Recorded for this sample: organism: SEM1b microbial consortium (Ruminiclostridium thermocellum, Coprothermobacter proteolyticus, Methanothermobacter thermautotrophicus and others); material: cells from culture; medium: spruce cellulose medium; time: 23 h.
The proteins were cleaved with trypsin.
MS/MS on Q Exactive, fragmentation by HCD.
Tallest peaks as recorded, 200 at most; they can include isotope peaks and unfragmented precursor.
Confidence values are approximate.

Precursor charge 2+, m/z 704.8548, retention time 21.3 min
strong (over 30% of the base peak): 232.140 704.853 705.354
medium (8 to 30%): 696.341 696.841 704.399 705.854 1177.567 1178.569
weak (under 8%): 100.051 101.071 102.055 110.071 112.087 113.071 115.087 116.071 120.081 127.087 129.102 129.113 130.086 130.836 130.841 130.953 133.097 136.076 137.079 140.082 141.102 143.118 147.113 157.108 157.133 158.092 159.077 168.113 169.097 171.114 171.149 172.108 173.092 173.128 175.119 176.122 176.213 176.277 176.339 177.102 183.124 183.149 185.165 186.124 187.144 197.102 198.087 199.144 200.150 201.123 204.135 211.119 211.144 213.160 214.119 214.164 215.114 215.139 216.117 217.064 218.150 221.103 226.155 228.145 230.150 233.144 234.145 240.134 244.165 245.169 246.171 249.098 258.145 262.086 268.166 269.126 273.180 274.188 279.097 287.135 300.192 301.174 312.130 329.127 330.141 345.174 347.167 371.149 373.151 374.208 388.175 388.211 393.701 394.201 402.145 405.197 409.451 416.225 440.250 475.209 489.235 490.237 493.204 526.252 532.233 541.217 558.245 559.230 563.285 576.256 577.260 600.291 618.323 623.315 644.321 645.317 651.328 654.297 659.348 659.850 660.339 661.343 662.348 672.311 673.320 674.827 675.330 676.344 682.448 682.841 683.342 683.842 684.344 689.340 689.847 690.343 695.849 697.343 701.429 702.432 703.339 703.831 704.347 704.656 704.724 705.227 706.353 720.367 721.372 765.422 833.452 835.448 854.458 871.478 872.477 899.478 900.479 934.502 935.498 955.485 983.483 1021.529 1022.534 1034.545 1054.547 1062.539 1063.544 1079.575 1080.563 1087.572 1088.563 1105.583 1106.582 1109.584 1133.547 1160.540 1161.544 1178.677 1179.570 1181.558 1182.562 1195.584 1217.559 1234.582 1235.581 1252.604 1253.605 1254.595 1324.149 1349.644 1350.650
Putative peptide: RAC[Carbamidomethyl]STIPLYDGR
Chance of being right: 0.99
Calculated mass: 1407.6929 Da; Share of listed intensity explained: 86%; Cleavages seen: 11 of 11; Protein's organism: Methanothermobacter thermautotrophicus
Assignments: R-NH3 immonium 112.087, a1 129.113, Y immonium 136.076, Y immonium isotope 137.079, y1-H2O 157.108, y1-NH3 158.092, y1 175.119, y1 isotope 176.122, int IP-CO 183.149, int TI-CO 187.144, a2 200.150, b2-NH3 211.119, int IP 211.144, y2-NH3 215.114, int TI 215.139, y2-NH3 isotope 216.117, b2 228.145, y2 232.140, y2 isotope 233.144, y2 2nd isotope 234.145, int YD 279.097, y3-NH3 330.141, b6(2+) 345.174, y3 347.167, b3-NH3 371.149, int PLY 374.208, b3 388.175, b7(2+) 393.701, b7(2+) isotope 394.201, b4 475.209, int PLYD 489.235, int PLYD isotope 490.237, y4-NH3 493.204, b5-H2O 558.245, b5-NH3 559.230, b5 576.256, b5 isotope 577.260, y5 623.315, a6 661.343, a6 isotope 662.348, b6-NH3 672.311, b6-NH3 isotope 673.320, b6 689.340, b6 isotope 690.343, precursor-H2O(2+) 695.849, precursor-NH3(2+) 696.341, precursor-NH3(2+) isotope 696.841, precursor-NH3(2+) 2nd isotope 697.343, precursor(2+) 704.853, precursor(2+) isotope 705.354, precursor(2+) 2nd isotope 705.854, precursor(2+) 3rd isotope 706.353, y6 720.367, y6 isotope 721.372, y7 833.452, a8 871.478, a8 isotope 872.477, b8 899.478, b8 isotope 900.479, y8 934.502, y8 isotope 935.498, y9 1021.529, y9 isotope 1022.534, a9 1034.545, b9 1062.539, b9 isotope 1063.544, b10-NH3 1160.540, b10-NH3 isotope 1161.544, b10 1177.567, b10 isotope 1178.569, b10 2nd isotope 1179.570, y10 1181.558, y10 isotope 1182.562, b11-NH3 1217.559, b11 1234.582, b11 isotope 1235.581, y11 1252.604, y11 isotope 1253.605